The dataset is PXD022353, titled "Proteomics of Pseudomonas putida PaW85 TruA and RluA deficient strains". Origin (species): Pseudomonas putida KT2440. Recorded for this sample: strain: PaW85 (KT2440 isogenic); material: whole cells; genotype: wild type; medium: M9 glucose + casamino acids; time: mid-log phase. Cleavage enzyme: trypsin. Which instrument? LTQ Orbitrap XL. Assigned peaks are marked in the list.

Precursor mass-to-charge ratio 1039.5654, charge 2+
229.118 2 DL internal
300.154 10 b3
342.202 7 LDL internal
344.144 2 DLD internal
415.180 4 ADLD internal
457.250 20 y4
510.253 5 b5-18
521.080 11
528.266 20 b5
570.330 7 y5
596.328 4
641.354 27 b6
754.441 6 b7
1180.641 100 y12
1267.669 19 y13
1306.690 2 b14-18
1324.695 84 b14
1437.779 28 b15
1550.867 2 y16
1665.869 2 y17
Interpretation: LADLDLLGSPGSANLALGPQR, 99%
Modifications: none; Calculated mass: 2077.1168 Da; Share of listed intensity explained: 96%; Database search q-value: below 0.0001; Order not shown by the fragments: L1-D3, P10-N14, G18-R21